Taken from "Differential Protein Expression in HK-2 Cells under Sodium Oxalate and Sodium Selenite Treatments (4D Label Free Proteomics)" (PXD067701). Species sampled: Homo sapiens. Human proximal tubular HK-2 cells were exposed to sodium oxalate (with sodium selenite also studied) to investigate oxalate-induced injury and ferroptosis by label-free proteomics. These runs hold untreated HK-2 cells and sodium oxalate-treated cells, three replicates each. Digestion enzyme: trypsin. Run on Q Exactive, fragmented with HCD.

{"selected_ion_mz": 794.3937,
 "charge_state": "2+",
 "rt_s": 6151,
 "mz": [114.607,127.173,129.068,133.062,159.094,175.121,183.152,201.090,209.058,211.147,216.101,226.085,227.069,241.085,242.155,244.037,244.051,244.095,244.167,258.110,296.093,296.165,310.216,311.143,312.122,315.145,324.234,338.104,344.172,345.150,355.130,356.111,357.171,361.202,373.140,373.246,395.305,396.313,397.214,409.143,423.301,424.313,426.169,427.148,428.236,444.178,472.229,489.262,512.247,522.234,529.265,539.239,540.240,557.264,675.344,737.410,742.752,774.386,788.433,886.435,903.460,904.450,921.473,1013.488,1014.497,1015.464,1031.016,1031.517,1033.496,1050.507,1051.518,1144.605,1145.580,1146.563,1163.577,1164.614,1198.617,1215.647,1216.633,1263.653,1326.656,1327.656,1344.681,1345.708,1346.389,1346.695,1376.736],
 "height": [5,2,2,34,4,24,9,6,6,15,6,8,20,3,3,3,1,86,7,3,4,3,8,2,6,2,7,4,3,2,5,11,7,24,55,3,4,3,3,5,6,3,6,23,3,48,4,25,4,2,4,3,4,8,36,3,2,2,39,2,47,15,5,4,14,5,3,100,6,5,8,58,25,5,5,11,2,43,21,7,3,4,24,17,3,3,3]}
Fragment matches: 175.121 -> y1; 361.202 -> y2; 489.262 -> y3; 675.344 -> y4; 788.433 -> y5; 903.460 -> y6; 1031.517 -> y7; 1144.605 -> y8; 1215.647 -> y9; 1344.681 -> y10; 244.095 -> b2; 373.140 -> b3; 444.178 -> b4; 557.264 -> b5; 344.172 -> y2-NH3; 472.229 -> y3-NH3; 886.435 -> y6-NH3; 1014.497 -> y7-NH3; 1198.617 -> y9-NH3; 1327.656 -> y10-NH3; 226.085 -> b2-H2O; 227.069 -> b2-NH3; 355.130 -> b3-H2O; 356.111 -> b3-NH3; 426.169 -> b4-H2O; 427.148 -> b4-NH3; 540.240 -> b5-NH3; 216.101 -> a2; 529.265 -> a5; 201.090 -> EA internal; 242.155 -> IQ internal; 258.110 -> QE internal; 428.236 -> LWQ internal; 159.094 -> immonium W
Peptide: DQEAIQDLWQWR
Chance of being right: 99%
Alternatives: none close
Precursor error: +15.8 ppm; Matched intensity: 70%; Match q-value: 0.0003; From protein: Nucleophosmin (NPM1, P06748); Location: 280-291; Measured neutral mass: 1586.773 Da; Cleavage: one end was not made by the enzyme